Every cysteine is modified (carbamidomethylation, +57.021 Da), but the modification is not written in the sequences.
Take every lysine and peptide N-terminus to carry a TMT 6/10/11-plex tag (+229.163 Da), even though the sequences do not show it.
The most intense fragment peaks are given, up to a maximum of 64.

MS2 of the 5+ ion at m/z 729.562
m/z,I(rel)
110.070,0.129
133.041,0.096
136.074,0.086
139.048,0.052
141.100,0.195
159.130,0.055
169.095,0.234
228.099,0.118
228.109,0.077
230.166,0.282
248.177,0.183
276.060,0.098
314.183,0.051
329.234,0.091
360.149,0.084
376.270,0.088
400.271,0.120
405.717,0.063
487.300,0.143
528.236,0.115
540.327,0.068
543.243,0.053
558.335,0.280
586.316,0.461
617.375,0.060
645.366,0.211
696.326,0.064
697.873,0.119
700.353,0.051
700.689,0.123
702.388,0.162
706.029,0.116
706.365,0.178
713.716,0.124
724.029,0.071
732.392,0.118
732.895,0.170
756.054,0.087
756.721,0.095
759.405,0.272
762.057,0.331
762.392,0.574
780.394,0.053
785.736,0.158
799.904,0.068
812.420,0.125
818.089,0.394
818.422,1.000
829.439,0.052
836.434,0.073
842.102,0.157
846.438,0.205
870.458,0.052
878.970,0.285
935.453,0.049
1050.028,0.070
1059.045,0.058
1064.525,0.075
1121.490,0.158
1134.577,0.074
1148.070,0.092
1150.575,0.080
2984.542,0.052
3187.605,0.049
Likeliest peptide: VASASGGSCDAPAPAPFN(deam)HRPGRPYCPFIK (likely); or VASASGGSCDAPAPAPFNHRPGRPYCPFIK isolated at M+1 (unlikely)
Deamidation and a 13C precursor both add about 1 Da.
Protein: Drebrin (Dbn1, Q9QXS6); Position in protein: 300-329; Taxon: Mus musculus; Precursor neutral mass: 3642.774 Da
Peak assignments, assuming the first: {"y(1)": 376.270, "y(10)^2": 732.392, "y(12)^2": 878.970, "y(12)^3": 586.316, "y(15)^3": 706.029, "y(17)^3": 762.057, "y(18)^3": 785.736, "y(19)^3": 818.089, "b(1)": 329.234, "b(2)": 400.271, "b(3)": 487.300, "b(4)": 558.335, "b(5)": 645.366, "b(6)": 702.388, "b(7)": 759.405, "b(8)": 846.438, "b(10)": 1121.490, "y(12)-NH3^2": 870.458, "y(15)-NH3^2": 1050.028, "b(4)-H2O": 540.327, "a(5)": 617.375, "internal AP-CO": 141.100, "internal AP": 169.095, "internal CD": 276.060, "internal PFN(deam)": 360.149, "internal PAPFN(deam)": 528.236, "immonium H": 110.070, "immonium C(cam)": 133.041, "immonium Y": 136.074, "intact tag": 230.166, "y(15)^3 M+1": 706.365, "y(10)^2 M+1": 732.895, "y(17)^3 M+1": 762.392, "y(19)^3 M+1": 818.422}

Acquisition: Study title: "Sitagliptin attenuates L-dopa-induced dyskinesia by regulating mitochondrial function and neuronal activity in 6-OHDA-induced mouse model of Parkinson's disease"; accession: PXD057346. In terms of species, the sample is from Mus musculus. Sample details: run type: fraction series; material: striatum; mixed conditions: vehicle + L-dopa and sitagliptin + L-dopa; fraction: fraction 03. Proteins were cut into peptides with trypsin. Setup: Orbitrap Exploris 240, HCD.